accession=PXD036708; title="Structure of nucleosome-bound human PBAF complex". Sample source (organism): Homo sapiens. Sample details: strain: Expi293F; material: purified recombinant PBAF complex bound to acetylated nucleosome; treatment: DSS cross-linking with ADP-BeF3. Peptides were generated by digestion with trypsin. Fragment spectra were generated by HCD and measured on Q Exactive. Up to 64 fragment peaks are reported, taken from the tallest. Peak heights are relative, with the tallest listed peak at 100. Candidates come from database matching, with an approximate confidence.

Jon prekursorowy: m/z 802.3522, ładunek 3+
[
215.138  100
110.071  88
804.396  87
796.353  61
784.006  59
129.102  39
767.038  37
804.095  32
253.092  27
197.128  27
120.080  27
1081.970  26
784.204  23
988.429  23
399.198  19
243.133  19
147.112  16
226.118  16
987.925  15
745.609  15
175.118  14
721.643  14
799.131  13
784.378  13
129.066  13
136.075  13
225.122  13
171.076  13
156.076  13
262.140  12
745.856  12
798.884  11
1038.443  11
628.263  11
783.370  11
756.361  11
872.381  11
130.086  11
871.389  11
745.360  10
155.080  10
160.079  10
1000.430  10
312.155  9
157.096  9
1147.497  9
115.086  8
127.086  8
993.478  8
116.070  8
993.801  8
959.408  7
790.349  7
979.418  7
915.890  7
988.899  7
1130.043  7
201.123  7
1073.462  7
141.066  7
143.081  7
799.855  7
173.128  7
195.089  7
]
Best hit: ELSTGSSGHDSSLFEDKNDHDK (almost certain, 99%)
Chemical formula: C98H149N29O42
Calculated monoisotopic mass: 2404.0415 Da
Precursor error: -2.8 ppm
Matched intensity: 53%
Backbone bonds with an ion: 14 of 21
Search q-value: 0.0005
Organism: Homo sapiens
Precursor neutral mass: 2404.035 Da
Peptide ends: one end was not made by the enzyme
What each peak is: Imm-H (110.07) | Imm-F (120.08) | y1-H2O (129.10) | y1-NH3 (130.09) | y1 (147.11) | int. LS-CO (173.13) | int. LS (201.12) | a2 (215.14) | b2-H2O (225.12) | b2 (243.13) | int. HD (253.09) | y2 (262.14) | b3-H2O (312.16) | y3 (399.20) | y5 (628.26) | y20(3+) (721.64) | y6 (756.36) | precursor-H2O(3+) (796.35) | y7 (871.39) | y15(2+) (872.38) | y16(2+) (915.89) | y17(2+) (959.41) | y18-NH3(2+) (979.42) | y18(2+) (987.93) | y18(2+)+i (988.43) | y8 (1000.43) | y19(2+) (1038.44) | y20(2+) (1081.97) | y9 (1147.50)